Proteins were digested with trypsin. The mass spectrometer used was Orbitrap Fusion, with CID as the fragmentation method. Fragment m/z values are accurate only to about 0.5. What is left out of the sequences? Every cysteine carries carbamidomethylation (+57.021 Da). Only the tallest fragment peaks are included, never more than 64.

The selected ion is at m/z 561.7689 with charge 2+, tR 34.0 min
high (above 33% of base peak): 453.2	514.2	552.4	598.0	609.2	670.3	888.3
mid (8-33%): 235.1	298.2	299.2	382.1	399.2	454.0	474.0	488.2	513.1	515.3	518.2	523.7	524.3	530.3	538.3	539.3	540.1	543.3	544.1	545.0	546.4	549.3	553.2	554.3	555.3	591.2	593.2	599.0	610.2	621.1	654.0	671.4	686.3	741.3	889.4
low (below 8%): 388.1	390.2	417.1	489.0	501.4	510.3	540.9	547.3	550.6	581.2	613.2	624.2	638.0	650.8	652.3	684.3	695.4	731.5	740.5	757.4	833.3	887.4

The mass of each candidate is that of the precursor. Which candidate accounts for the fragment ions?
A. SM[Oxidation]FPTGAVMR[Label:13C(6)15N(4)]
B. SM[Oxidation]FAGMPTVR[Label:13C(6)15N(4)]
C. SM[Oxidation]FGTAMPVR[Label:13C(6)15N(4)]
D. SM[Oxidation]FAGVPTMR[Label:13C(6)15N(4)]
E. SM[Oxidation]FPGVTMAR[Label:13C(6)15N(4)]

Which one? D, SM[Oxidation]FAGVPTMR[Label:13C(6)15N(4)]. Ion types: b and y; matched: 6 for A, 9 for B, 7 for C, 12 for D and 6 for E.

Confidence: firm, 99%
Annotated peaks:
y4	514.2
parent-H2O^2	552.4
b4	453.2
b6	609.2
y8	888.3
y6	670.3
y7	741.3
b6-H2O	591.2
b3	382.1
b2	235.1
y4 13C	515.3
y8 13C	889.4
b6 13C	610.2
y9^2	518.2
y6 13C	671.4
y6-H2O	652.3
y5	613.2
b5	510.3
y3	417.1
a6	581.2